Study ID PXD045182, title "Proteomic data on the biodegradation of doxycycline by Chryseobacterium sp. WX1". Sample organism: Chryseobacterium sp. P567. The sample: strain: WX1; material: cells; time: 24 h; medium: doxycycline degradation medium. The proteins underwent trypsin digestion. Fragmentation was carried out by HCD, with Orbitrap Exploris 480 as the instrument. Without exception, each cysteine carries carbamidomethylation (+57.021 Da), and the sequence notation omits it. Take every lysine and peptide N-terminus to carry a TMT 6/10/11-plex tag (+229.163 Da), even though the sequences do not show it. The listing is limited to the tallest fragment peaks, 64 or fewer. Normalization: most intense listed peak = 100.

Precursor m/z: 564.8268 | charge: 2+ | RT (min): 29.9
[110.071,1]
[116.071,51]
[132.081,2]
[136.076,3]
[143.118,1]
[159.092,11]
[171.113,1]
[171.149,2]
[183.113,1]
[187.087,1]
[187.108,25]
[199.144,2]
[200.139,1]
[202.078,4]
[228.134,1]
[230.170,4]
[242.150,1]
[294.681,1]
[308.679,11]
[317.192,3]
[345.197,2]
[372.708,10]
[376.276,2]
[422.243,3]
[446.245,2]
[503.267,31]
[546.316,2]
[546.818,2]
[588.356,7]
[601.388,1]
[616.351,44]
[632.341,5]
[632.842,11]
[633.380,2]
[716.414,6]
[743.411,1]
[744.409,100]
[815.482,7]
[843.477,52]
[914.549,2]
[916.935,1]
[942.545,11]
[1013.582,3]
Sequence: DTGIQVVAP
Conf.: very high, 99%
Mass error: +0.1 ppm
Cleavages seen: 8 of 8
From protein: oxoglutarate dehydrogenase (succinyl-transferring) (EU348_07545, A0A411DKZ5)
Protein positions: 891-899
Specificity: one end was not made by the enzyme
Peaks accounted for:
[110.071,1] ?
[116.071,51] y1
[132.081,2] ?
[136.076,3] ?
[143.118,1] int GI-28
[159.092,11] ?
[171.113,1] int GI
[171.149,2] int VV-28
[183.113,1] ?
[187.087,1] ?
[187.108,25] y2
[199.144,2] int VV
[200.139,1] int QV-28
[202.078,4] ?
[228.134,1] int QV
[230.170,4] cleaved tag
[242.150,1] int IQ
[294.681,1] ?
[308.679,11] ?
[317.192,3] ?
[345.197,2] b1
[372.708,10] ?
[376.276,2] ?
[422.243,3] ?
[446.245,2] b2
[503.267,31] b3
[546.316,2] ?
[546.818,2] ?
[588.356,7] a4
[601.388,1] ?
[616.351,44] b4
[632.341,5] ?
[632.842,11] ?
[633.380,2] ?
[716.414,6] a5
[743.411,1] ?
[744.409,100] b5
[815.482,7] a6
[843.477,52] b6
[914.549,2] a7
[916.935,1] ?
[942.545,11] b7
[1013.582,3] b8